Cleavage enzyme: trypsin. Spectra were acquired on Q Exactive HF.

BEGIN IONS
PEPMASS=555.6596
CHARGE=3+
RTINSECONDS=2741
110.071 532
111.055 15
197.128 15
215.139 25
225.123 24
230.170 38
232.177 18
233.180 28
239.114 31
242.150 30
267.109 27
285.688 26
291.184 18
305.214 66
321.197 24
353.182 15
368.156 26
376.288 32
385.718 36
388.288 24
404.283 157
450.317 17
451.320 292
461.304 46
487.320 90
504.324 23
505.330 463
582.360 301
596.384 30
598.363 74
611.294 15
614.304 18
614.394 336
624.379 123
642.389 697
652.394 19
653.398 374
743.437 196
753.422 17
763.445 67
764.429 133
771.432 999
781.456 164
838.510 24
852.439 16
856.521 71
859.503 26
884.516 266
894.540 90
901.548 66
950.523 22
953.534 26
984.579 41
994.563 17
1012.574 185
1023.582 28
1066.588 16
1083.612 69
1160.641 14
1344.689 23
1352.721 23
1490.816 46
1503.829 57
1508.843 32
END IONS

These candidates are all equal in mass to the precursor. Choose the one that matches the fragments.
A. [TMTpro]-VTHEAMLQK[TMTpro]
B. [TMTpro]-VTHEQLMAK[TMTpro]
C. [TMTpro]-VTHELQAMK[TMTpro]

C - [TMTpro]-VTHELQAMK[TMTpro].

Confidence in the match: 99%
Annotation: 451.320: y1 +K[TMTpro], 582.360: y2 +M, 653.398: y3 +A, 781.456: y4 +Q, 894.540: y5 +L, 1023.582: y6 +E, 1160.641: y7 +H, 404.283: b1 +[TMTpro]-V, 505.330: b2 +T, 642.389: b3 +H, 771.432: b4 +E, 884.516: b5 +L, 1012.574: b6 +Q, 1083.612: b7 +A, 763.445: y4-H2O, 764.429: y4-NH3, 487.320: b2-H2O, 624.379: b3-H2O, 753.422: b4-H2O, 994.563: b6-H2O, 1066.588: b7-NH3, 376.288: a1, 614.394: a3, 743.437: a4, 856.521: a5, 984.579: a6, 239.114: int. TH, 242.150: int. LQ, 267.109: int. HE, 368.156: int. THE, 110.071: immonium H, 305.214: tag ion